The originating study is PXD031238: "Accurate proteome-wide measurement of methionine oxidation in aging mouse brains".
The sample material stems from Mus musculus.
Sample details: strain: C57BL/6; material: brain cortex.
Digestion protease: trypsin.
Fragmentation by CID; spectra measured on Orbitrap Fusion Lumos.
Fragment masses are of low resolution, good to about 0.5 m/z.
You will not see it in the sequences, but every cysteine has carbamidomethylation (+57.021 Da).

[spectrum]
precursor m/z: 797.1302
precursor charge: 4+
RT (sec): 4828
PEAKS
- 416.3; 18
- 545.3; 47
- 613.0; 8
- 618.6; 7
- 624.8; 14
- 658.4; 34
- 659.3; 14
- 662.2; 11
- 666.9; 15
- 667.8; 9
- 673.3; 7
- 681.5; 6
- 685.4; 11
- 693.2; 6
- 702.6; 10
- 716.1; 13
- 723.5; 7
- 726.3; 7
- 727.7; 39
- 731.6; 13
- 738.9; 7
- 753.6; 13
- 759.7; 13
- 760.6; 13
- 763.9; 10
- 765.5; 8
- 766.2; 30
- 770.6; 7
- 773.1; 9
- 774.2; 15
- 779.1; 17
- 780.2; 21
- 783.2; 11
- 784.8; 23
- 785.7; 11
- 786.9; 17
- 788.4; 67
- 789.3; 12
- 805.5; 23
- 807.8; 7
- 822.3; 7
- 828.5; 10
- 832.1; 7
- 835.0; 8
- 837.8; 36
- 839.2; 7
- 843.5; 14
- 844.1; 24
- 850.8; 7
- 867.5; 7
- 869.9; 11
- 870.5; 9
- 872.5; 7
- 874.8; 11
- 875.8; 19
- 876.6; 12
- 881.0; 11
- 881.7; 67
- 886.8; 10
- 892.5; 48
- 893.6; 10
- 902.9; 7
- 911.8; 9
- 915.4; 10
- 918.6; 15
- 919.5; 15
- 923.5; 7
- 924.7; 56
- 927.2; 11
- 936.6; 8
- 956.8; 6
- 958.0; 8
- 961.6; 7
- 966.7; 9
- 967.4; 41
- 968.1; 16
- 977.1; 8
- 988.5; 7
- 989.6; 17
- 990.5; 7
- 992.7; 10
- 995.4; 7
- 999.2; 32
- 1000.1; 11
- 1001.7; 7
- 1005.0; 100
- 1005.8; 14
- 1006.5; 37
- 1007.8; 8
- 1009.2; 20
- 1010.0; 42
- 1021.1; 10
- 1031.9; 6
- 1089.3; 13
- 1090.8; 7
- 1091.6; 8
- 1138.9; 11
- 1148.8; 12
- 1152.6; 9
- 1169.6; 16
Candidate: GNKPDFHLAM(ox)PTEQAESFYNSFLEQLR (0.99)
Modifications: oxidation on M10; Theoretical neutral mass: 3184.4924 Da; Precursor mass error: -0.2 ppm; Backbone bonds with an ion: 8 of 26; Protein: D-aminoacyl-tRNA deacylase 1 (Dtd1, Q9DD18); Location: 88-114; Species: Mus musculus; Precursor neutral mass: 3184.492 Da
Fragment ions: 892.5 -> y(7), 545.3 -> y(4), 727.7 -> b(19)^3+ or b(13)^2+, 1006.5 -> y(8), 658.4 -> y(5), 805.5 -> y(6), 1009.2 -> b(18)^2+, 416.3 -> y(3), 989.6 -> y(8)-NH3, 1169.6 -> y(9), 893.6 -> y(7) 13C, 1152.6 -> y(9)-NH3, 613.0 -> b(11)^2+, 990.5 -> y(8)-NH3 13C, 988.5 -> y(8)-H2O